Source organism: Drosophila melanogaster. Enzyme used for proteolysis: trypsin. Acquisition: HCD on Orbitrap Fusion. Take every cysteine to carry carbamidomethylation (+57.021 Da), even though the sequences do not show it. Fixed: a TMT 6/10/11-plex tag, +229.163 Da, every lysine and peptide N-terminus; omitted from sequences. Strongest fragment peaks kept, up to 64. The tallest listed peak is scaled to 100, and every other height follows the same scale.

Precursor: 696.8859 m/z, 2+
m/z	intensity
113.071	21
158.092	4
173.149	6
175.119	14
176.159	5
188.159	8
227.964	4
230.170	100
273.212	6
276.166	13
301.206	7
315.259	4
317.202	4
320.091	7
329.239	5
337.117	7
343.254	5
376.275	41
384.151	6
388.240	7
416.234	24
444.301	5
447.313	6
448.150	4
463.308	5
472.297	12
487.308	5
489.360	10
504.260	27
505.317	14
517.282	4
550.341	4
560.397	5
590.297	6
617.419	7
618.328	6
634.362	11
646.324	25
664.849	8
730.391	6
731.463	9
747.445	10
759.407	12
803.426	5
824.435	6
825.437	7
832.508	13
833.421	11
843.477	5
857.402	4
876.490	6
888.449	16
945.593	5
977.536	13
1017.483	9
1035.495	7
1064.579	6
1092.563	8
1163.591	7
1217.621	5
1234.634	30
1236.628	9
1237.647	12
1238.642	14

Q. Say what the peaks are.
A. tag ion 230.170 | y(1) 376.275 | b(4) 646.324 | b(2) 416.234 | b(6) 888.449 | y(2) 505.317 | y(6) 977.536 | b(5) 759.407 | y(3) 634.362 | y(4) 747.445 | y(7) 1092.563 | b(1) 301.206 | a(2) 388.240 | a(1) 273.212 | y(5) 876.490 | a(4) 618.328 | y(2)-H2O 487.308 | b(3) 517.282

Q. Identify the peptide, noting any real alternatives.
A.
#1 AN(+0.98)TELEEK [99%]

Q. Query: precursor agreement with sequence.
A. The error is +1.6 ppm, given a calculated m/z of 696.8848.